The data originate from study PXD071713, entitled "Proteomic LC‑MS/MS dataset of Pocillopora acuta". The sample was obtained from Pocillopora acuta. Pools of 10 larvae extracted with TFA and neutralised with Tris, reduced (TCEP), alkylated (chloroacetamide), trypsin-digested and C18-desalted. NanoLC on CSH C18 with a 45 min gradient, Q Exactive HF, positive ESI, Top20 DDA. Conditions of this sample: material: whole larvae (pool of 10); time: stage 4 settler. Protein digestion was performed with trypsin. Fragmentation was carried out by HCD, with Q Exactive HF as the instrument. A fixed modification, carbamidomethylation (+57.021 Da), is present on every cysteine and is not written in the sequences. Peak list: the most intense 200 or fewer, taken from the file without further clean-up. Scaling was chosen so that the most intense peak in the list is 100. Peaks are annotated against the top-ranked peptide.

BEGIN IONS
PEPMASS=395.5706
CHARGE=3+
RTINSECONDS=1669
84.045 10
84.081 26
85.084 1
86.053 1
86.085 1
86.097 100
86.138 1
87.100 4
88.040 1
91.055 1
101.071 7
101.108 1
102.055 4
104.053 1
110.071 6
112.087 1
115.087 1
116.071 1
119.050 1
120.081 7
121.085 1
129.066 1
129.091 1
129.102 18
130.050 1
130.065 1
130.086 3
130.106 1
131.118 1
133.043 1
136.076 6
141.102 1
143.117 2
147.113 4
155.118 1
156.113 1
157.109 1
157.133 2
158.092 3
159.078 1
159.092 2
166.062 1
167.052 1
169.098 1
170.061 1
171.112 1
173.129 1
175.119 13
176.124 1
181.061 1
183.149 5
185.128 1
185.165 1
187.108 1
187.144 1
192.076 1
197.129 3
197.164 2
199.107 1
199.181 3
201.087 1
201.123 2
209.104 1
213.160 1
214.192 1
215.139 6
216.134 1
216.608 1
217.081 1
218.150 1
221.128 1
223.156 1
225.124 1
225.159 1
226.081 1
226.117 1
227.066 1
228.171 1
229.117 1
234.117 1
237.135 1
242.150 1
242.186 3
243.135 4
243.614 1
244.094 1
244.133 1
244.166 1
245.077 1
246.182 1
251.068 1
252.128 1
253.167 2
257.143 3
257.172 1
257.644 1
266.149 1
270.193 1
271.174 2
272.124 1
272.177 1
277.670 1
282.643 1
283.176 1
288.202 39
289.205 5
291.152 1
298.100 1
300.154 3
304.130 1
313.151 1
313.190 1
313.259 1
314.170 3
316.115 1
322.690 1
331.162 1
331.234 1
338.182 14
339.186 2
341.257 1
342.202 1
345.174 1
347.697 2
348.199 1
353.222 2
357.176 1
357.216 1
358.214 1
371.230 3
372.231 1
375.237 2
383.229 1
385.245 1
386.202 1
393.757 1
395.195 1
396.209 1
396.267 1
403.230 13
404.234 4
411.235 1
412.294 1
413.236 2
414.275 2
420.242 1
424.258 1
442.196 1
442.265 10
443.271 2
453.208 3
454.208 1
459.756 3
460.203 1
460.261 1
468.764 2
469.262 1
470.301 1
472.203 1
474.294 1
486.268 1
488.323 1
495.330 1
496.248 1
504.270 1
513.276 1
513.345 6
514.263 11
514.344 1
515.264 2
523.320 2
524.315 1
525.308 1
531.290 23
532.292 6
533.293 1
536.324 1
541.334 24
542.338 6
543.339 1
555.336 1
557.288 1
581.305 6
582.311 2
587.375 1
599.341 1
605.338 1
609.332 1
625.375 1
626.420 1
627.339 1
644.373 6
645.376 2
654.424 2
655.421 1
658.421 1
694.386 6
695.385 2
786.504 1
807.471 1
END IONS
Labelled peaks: 175.119 [y1 +R] | 288.202 [y2 +L] | 403.230 [y3 +D] | 531.290 [y4 +Q] | 266.149 [y4++] | 644.373 [y5 +I] | 322.690 [y5++] | 242.186 [b2 +KL] | 371.230 [b3 +E] | 442.265 [b4 +A] | 541.334 [b5 +V] | 271.174 [b5++] | 654.424 [b6 +I] | 157.109 [y1-H2O] | 158.092 [y1-NH3] | 270.193 [y2-H2O] | 386.202 [y3-NH3] | 513.276 [y4-H2O] | 514.263 [y4-NH3] | 257.143 [y4-H2O++] | 627.339 [y5-NH3] | 225.159 [b2-NH3] | 353.222 [b3-H2O] | 424.258 [b4-H2O] | 523.320 [b5-H2O] | 524.315 [b5-NH3] | 383.229 [b7-NH3++] | 101.108 [a1] | 214.192 [a2] | 626.420 [a6] | 143.117 [int AV-CO] | 171.112 [int AV] | 185.165 [int VI-CO] | 201.087 [int EA] | 201.123 [int DL-CO] | 213.160 [int VI] | 215.139 [int LE-CO] | 225.124 [int LE-H2O] | 229.117 [int DL] | 242.150 [int IQ] | 243.135 [int LE] | 244.094 [int QD] | 300.154 [int EAV] | 314.170 [int LEA] | 357.176 [int IQD] | 413.236 [int LEAV] | 84.045 [imm(E-H2O)] | 84.081 [imm(K-NH3)] | 86.097 [imm(L/I)] | 88.040 [imm(D)] | 101.071 [imm(Q)] | 102.055 [imm(E)] | 112.087 [imm(R-NH3)] | 85.084 [imm(K-NH3) 13C] | 87.100 [imm(L/I) 13C] | 176.124 [y1 13C] | 257.644 [y4-H2O++ 13C] | 289.205 [y2 13C] | 372.231 [b3 13C] | 404.234 [y3 13C] | 443.271 [b4 13C] | 515.264 [y4-NH3 13C] | 532.292 [y4 13C] | 533.293 [y4 13C2] | 542.338 [b5 13C] | 543.339 [b5 13C2] | 645.376 [y5 13C]
Candidate sequences: {"KLEAVIQDLR": 0.99}
Mods: none; Elemental formula: C52H93N15O16; Calculated mass: 1183.6925 Da; Matched intensity: 66%